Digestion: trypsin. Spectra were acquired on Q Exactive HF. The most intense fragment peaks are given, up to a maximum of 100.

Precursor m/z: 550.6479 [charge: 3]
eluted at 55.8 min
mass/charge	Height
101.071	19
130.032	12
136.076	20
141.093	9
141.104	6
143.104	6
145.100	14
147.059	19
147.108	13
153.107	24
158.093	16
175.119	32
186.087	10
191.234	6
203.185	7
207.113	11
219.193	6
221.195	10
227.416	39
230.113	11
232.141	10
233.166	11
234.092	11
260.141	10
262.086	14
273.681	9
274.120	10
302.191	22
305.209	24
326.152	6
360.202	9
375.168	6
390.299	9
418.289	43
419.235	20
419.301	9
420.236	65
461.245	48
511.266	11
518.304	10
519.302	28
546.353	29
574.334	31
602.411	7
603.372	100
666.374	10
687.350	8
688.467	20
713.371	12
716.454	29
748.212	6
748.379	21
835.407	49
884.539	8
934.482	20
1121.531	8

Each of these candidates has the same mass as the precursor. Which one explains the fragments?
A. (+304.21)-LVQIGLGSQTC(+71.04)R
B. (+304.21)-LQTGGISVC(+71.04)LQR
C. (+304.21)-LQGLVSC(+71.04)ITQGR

Answer: C
b and y ions that find a matching peak: 3 for A, 3 for B and 12 for C.

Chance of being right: 0.90
Identified fragments: 101.071 is imm(Q), 158.093 is y1-NH3, 175.119 is y1, 186.087 is int QG, 230.113 is int TQ, 232.141 is y2, 234.092 is int SC(+71.04)-CO, 262.086 is int SC(+71.04), 360.202 is y3, 375.168 is int SC(+71.04)I, 390.299 is a1, 418.289 is b1, 461.245 is y4, 546.353 is b2, 574.334 is y5, 603.372 is b3, 688.467 is a4, 716.454 is b4, 748.379 is y6, 835.407 is y7, 884.539 is b6-H2O, 934.482 is y8